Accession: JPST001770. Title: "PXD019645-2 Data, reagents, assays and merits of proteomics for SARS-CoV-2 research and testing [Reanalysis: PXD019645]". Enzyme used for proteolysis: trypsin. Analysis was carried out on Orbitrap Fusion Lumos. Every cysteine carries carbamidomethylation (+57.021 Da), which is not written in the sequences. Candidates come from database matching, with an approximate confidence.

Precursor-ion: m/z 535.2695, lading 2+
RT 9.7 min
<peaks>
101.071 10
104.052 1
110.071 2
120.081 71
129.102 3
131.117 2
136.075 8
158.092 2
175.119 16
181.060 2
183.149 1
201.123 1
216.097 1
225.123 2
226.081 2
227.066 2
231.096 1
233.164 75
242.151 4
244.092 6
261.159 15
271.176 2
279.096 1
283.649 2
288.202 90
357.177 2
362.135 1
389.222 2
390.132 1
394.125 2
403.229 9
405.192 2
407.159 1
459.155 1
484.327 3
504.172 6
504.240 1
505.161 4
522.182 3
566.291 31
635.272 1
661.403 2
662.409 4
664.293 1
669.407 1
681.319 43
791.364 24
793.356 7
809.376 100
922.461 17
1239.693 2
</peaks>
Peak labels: 175.119: y(1) +R; 288.202: y(2) +I; 403.229: y(3) +D; 566.291: y(4) +Y; 283.649: y(4)^2+; 681.319: y(5) +D; 809.376: y(6) +Q; 405.192: y(6)^2+; 922.461: y(7) +L; 261.159: b(2) +FL; 389.222: b(3) +Q; 504.240: b(4) +D; 158.092: y(1)-NH3; 271.176: y(2)-NH3; 664.293: y(5)-NH3; 791.364: y(6)-H2O; 233.164: a(2); 216.097: internal QD-CO; 242.151: internal LQ; 244.092: internal QD; 279.096: internal DY; 357.177: internal LQD; 394.125: internal DYD; 522.182: internal QDYD; 101.071: imm Q; 120.081: imm F; 136.075: imm Y
Proposed peptide: FLQDYDIR [secure, 99%]
PTMs: none; Calculated monoisotopic mass: 1068.5240 Da; Cleavages seen: 7 of 7; Observed mass: 1068.524 Da; Order not shown by the fragments: none